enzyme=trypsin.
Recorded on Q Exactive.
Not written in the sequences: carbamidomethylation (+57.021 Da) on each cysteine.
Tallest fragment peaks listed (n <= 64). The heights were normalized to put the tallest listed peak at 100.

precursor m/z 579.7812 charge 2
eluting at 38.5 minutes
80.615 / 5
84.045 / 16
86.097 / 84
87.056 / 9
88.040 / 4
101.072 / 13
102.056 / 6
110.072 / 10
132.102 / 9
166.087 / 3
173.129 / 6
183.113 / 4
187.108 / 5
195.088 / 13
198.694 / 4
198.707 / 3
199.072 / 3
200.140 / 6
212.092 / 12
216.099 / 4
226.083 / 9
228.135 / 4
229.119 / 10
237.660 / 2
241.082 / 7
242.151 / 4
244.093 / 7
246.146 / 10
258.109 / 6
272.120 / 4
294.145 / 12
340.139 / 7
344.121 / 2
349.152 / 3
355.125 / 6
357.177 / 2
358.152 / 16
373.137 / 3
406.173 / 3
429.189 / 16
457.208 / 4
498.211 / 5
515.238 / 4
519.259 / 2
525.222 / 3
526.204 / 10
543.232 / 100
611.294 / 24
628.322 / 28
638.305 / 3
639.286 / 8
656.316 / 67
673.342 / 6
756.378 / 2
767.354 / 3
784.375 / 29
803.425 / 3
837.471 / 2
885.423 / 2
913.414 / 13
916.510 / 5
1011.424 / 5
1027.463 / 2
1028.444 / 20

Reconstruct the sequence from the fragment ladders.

Precursor record: m/z 579.7812 | charge 2+ | neutral mass 1157.548 Da.

b series read N-terminus first; origin at a proton (1.007):
b2 195.088: +194.081 = tentatively G + H, order unknown
b3 358.152: +163.064 = Y
b4 429.189: +71.037 = A
b5 543.232: +114.043 = N
b6 656.316: +113.084 = L/I
b7 784.375: +128.059 = Q
b8 913.414: +129.039 = E
b9 1027.463: +114.049 = N
Last b ion to whole peptide (MH+, less water): 113.08 = L/I

Combined: (194.081 Da)YANLQENL. These steps give only the mass of each gap. L = Leu or Ile.

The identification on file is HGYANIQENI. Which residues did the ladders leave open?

Gap 194.081 -> HG (194.080)
Peptide mass: 1157.547 Da (calculated).

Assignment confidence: 99%
Fragment ions:
84.045: imm. E-H2O
86.097: imm. L/I
87.056: imm. N
101.072: imm. Q
102.056: imm. E
110.072: imm. H
132.102: y1
195.088: b2
216.099: internal EN-CO
226.083: internal EN-H2O
228.135: y2-H2O
229.119: y2-NH3
242.151: internal IQ
244.093: internal EN
246.146: y2
258.109: internal QE
272.120: b5²⁺
340.139: b3-H2O
349.152: internal YAN
357.177: y3-H2O
358.152: b3
406.173: internal GYAN
429.189: b4
457.208: b8²⁺
515.238: a5
525.222: b5-H2O
526.204: b5-NH3
543.232: b5
628.322: a6
638.305: b6-H2O
639.286: b6-NH3
656.316: b6
756.378: a7
767.354: b7-NH3
784.375: b7
885.423: a8
913.414: b8
1027.463: b9